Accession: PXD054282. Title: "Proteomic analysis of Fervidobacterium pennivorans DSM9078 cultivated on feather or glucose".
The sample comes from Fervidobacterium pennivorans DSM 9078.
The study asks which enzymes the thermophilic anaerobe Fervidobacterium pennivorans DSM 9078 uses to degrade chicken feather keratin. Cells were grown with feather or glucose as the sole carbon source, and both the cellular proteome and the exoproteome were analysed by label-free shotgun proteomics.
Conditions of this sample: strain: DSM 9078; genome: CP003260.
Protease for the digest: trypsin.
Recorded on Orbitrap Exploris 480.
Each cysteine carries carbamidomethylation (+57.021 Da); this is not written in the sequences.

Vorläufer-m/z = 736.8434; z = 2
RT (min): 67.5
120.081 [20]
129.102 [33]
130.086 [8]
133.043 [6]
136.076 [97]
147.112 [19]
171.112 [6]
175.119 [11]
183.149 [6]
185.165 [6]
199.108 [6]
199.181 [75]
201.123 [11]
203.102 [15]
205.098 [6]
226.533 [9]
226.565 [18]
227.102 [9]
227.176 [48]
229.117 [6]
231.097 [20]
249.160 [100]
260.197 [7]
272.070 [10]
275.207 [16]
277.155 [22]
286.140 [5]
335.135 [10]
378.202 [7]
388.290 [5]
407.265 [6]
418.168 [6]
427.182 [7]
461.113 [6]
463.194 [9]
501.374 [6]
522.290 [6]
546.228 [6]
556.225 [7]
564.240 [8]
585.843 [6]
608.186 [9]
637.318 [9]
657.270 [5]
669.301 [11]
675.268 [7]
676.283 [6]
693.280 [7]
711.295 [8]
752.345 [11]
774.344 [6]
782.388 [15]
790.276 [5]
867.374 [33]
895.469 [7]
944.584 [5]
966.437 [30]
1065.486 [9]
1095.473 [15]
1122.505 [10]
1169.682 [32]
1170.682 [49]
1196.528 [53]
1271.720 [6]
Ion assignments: immonium F at 120.081, y1-H2O at 129.102, y1-NH3 at 130.086, immonium Y at 136.076, y1 at 147.112, int. EV-CO at 201.123, int. TE-CO at 203.102, int. EV at 229.117, int. TE at 231.097, a2 at 249.160, y2 at 260.197, b2 at 277.155, b3 at 378.202, y3 at 407.265, int. DDDD at 461.113, y4 at 522.290, y5 at 637.318, y6 at 752.345, y7 at 867.374, y8 at 966.437, y9 at 1095.473, y10 at 1196.528
Best hit: YITEVDDDDFIK (confidence 99%)
Modifications: none | Formula: C66H97N13O25 | Monoisotopic mass: 1471.6719 Da | Precursor error: +0.3 ppm | Intensity explained: 51% | Bond coverage: 10 of 11 | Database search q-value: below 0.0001 | Observed mass: 1471.672 Da